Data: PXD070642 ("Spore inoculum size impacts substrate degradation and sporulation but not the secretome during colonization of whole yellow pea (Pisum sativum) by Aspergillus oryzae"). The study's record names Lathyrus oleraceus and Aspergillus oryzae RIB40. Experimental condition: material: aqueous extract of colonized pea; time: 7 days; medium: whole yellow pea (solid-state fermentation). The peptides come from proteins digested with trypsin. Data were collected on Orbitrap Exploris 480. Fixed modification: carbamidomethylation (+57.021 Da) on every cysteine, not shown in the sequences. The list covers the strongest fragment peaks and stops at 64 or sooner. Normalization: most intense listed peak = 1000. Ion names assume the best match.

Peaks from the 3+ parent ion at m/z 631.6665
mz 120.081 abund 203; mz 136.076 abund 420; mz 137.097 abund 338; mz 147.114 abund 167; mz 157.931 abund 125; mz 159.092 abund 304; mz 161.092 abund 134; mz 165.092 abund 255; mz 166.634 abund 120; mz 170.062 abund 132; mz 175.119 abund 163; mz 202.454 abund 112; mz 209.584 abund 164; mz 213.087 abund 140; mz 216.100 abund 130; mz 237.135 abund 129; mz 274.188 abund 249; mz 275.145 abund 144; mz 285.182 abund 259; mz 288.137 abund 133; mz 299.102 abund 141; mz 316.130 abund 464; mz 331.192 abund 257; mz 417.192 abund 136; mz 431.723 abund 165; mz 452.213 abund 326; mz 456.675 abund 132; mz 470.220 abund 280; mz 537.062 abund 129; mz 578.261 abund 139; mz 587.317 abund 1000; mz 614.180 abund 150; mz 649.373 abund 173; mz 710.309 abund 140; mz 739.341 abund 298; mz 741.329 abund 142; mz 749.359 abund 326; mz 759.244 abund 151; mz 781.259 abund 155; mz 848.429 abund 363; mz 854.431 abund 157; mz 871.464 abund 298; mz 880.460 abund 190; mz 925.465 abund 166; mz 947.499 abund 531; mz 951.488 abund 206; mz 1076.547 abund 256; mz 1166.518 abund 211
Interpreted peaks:
175.119,y1 +R
274.188,y2 +V
587.317,y5 +PTD
871.464,y8 +GNL
237.135,b2 +VH
649.373,b6
880.460,b9 +SSG
951.488,b10 +A
854.431,y8-NH3
925.465,y9-NH3
431.723,b9-H2O^2
216.100,int(SGA)
First choice: VHLDLASSGAAGNLPTDVR (fairly confident)
Mods: none
Molecular formula: C80H133N25O28
Calculated mass: 1891.9752 Da
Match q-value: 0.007
Protein match: DNA, SC009 (AO090009000086, Q2UV18)
Residues: 23-41
Observed mass: 1891.978 Da